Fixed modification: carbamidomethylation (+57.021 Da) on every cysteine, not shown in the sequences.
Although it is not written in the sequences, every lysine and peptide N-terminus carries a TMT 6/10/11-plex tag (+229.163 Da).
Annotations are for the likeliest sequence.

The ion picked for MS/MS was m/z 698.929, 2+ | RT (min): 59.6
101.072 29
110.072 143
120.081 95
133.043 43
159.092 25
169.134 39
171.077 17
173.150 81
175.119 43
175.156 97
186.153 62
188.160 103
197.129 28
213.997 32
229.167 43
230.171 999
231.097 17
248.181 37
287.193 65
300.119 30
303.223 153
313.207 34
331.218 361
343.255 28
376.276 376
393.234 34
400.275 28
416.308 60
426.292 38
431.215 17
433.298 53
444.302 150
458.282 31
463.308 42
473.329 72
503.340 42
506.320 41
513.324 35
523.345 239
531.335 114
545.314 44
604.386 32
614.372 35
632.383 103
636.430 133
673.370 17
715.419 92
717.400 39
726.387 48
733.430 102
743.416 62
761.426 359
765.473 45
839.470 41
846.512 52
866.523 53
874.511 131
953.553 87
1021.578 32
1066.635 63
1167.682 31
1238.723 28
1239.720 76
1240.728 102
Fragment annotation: 376.276 = y1 +K | 523.345 = y2 +F | 636.430 = y3 +L | 765.473 = y4 +E | 866.523 = y5 +T | 953.553 = y6 +S | 1066.635 = y7 +L | 331.218 = b1 +T | 444.302 = b2 +L | 531.335 = b3 +S | 632.383 = b4 +T | 761.426 = b5 +E | 874.511 = b6 +L | 1021.578 = b7 +F | 506.320 = y2-17 | 426.292 = b2-18 | 513.324 = b3-18 | 614.372 = b4-18 | 743.416 = b5-18 | 303.223 = a1 | 416.308 = a2 | 503.340 = a3 | 604.386 = a4 | 733.430 = a5 | 846.512 = a6 | 231.097 = int TE | 431.215 = int LSTE | 120.081 = imm(F) | 230.171 = whole tag
Leading candidate: TLSTELFK
Match probability: 99%
PTMs: only the fixed ones; Molecular formula: C59[13C]8H111N11[15N]2O18; Calculated monoisotopic mass: 1395.8379 Da; Share of listed intensity explained: 70%; Source protein: Myosin-8 (Myh8, P13542); Observed mass: 1395.843 Da; Order not shown by the fragments: none

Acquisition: Sample source (organism): Mus musculus. The sample: material: skeletal muscle. The protein sample was treated with trypsin for digestion. The experiment used Q Exactive HF as its mass spectrometer.